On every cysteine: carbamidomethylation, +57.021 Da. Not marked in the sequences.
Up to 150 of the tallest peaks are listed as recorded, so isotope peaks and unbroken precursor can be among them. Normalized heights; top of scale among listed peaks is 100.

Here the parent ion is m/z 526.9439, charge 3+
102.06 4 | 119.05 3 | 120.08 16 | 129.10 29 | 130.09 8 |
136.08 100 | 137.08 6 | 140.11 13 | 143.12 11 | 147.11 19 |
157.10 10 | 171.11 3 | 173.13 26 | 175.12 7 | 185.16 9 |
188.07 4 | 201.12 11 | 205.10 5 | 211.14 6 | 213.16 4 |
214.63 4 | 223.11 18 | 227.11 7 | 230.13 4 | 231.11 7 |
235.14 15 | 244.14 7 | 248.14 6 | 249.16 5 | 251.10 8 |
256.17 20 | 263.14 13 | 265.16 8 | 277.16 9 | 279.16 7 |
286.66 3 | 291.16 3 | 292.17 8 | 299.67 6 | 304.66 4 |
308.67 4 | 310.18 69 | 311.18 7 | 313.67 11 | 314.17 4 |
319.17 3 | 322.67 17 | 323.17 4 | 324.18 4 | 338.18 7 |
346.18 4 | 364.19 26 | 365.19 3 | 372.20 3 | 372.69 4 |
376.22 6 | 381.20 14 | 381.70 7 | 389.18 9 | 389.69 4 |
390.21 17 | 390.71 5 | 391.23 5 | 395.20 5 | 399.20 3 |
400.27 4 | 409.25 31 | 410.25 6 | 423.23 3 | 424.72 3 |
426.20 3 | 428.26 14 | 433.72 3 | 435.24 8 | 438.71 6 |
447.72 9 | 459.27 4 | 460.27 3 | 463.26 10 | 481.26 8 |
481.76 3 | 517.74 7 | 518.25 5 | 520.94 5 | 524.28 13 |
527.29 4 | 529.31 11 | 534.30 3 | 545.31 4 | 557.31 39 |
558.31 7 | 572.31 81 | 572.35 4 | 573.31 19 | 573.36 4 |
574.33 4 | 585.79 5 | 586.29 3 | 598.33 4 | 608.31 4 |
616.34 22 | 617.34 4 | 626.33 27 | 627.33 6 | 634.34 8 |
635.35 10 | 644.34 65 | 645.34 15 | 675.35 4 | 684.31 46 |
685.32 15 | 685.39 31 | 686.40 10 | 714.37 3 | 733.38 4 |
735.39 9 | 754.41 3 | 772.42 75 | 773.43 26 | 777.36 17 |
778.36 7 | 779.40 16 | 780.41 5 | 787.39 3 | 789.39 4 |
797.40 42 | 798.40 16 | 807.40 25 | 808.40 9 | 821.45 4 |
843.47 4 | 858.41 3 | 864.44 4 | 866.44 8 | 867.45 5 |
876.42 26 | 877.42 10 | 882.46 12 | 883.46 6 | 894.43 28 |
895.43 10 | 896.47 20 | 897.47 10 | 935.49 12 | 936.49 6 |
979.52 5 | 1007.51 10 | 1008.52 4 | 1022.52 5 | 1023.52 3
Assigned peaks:
m/z 147.11: y1 +K
m/z 310.18: y2 +Y
m/z 409.25: y3 +V
m/z 572.31: y4 +Y
m/z 286.66: y4^2+
m/z 685.39: y5 +I
m/z 772.42: y6 +S
m/z 935.49: y7 +Y
m/z 1022.52: y8 +S
m/z 244.14: b2 +SR
m/z 428.26: b3 +K[Propionyl]
m/z 214.63: b3^2+
m/z 557.31: b4 +E
m/z 279.16: b4^2+
m/z 644.34: b5 +S
m/z 322.67: b5^2+
m/z 807.40: b6 +Y
m/z 894.43: b7 +S
m/z 447.72: b7^2+
m/z 1007.51: b8 +I
m/z 585.79: b9^2+ +Y
m/z 129.10: y1-H2O
m/z 130.09: y1-NH3
m/z 292.17: y2-H2O
m/z 391.23: y3-H2O
m/z 754.41: y6-H2O
m/z 227.11: b2-NH3
m/z 626.33: b5-H2O
m/z 313.67: b5-H2O^2+
m/z 789.39: b6-H2O
m/z 395.20: b6-H2O^2+
m/z 876.42: b7-H2O
m/z 438.71: b7-H2O^2+
m/z 400.27: a3
m/z 529.31: a4
m/z 616.34: a5
m/z 779.40: a6
m/z 866.44: a7
m/z 979.52: a8
m/z 520.94: p-H2O^3+
m/z 173.13: int. SI-CO
m/z 201.12: int. SI
m/z 223.11: int. SY-CO
m/z 235.14: int. YV-CO
m/z 249.16: int. IY-CO
m/z 251.10: int. SY
m/z 263.14: int. YV
m/z 277.16: int. IY
m/z 314.17: int. K[Propionyl]E
m/z 346.18: int. YSI-H2O
m/z 364.19: int. YSI
m/z 376.22: int. IYV
m/z 426.20: int. YVY
m/z 463.26: int. SIYV
m/z 102.06: immonium E
m/z 136.08: immonium Y
m/z 137.08: immonium Y 13C
m/z 311.18: y2 13C
m/z 323.17: b5^2+ 13C
m/z 365.19: int. YSI 13C
m/z 410.25: y3 13C
m/z 558.31: b4 13C
m/z 573.31: y4 13C
m/z 586.29: b9^2+ 13C
m/z 617.34: a5 13C
m/z 627.33: b5-H2O 13C
m/z 645.34: b5 13C
m/z 686.40: y5 13C
m/z 773.43: y6 13C
m/z 780.41: a6 13C
m/z 808.40: b6 13C
m/z 867.45: a7 13C
m/z 877.42: b7-H2O 13C
m/z 895.43: b7 13C
m/z 936.49: y7 13C
m/z 1008.52: b8 13C
m/z 1023.52: y8 13C
Ranked matches:
* SRK[Propionyl]ESYSIYVYK | 90%
Modifications: propionylation on K3; Elemental formula: C73H111N17O22; Calculated monoisotopic mass: 1577.8090 Da; Mass error: +0.6 ppm; Explained intensity: 68%; Cleavages seen: 10 of 11; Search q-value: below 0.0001; Measured neutral mass: 1577.810 Da; Stretches of unproven order: S1-R2

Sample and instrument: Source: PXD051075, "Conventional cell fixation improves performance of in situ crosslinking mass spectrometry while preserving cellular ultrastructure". The study covers Escherichia coli and Homo sapiens. Sample conditions: strain: A549; material: cells; treatment: 4% formaldehyde fixation; dose: 1 mM labeling reagent; time: 30 min labeling; medium: Ham's F-12K with 10% FBS. The digest was prepared with trypsin. Spectra were acquired by HCD fragmentation; the instrument was Orbitrap Eclipse.